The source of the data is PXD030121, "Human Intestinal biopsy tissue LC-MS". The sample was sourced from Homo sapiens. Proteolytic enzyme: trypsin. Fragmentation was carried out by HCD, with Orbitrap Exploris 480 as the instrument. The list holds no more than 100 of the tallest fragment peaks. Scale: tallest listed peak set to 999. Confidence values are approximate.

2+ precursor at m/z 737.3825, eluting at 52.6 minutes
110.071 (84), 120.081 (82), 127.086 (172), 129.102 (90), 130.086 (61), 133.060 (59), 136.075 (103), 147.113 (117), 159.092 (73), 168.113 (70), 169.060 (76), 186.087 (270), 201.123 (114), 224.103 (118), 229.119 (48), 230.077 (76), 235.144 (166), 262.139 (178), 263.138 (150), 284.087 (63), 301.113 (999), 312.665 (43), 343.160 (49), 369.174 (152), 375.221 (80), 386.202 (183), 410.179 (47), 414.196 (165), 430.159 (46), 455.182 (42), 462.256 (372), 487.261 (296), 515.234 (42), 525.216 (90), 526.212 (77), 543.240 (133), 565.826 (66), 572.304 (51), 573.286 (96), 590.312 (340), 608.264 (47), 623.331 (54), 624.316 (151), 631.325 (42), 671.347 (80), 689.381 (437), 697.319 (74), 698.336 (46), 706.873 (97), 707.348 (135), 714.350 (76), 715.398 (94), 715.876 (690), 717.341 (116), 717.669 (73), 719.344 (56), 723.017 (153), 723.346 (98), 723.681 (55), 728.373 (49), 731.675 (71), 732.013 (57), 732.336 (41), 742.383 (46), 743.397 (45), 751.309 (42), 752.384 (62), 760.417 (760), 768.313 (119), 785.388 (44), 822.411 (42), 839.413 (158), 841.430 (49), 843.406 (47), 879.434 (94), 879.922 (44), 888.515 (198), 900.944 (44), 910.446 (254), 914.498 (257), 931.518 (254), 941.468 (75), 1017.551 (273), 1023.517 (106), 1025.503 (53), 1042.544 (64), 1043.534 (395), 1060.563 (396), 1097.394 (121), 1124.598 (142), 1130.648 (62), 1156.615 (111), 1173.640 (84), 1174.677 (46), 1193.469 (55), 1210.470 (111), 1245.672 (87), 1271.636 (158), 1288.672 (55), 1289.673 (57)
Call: ANDIEK[Carbamyl]AVQSLDK (probable)
Theoretical neutral mass: 1472.7471 Da; Precursor mass error: +2.3 ppm; Explained intensity: 51%; Protein: Actin-related protein 2/3 complex subunit 5 (ARPC5, O15511); Location: 88-100; Protein's organism: Homo sapiens; Neutral mass: 1472.750 Da
Assignments: y1-H2O = 129.102 | y1-NH3 = 130.086 | y1 = 147.113 | b2-NH3 = 169.060 | b2 = 186.087 | int. SL = 201.123 | int. DI = 229.119 | int. ND = 230.077 | y2 = 262.139 | b3-NH3 = 284.087 | b3 = 301.113 | int. NDI = 343.160 | y3 = 375.221 | a4 = 386.202 | b4 = 414.196 | y4 = 462.256 | b5-NH3 = 526.212 | b5 = 543.240 | y5-H2O = 572.304 | y5-NH3 = 573.286 | y5 = 590.312 | y6 = 689.381 | b6-NH3 = 697.319 | p-H2O++ = 728.373 | y7-NH3 = 743.397 | y7 = 760.417 | y8-NH3 = 914.498 | y8 = 931.518 | y9-H2O = 1042.544 | y9-NH3 = 1043.534 | y9 = 1060.563 | y10-NH3 = 1156.615 | y10 = 1173.640 | y11-NH3 = 1271.636 | y11 = 1288.672 | y11 M+1 = 1289.673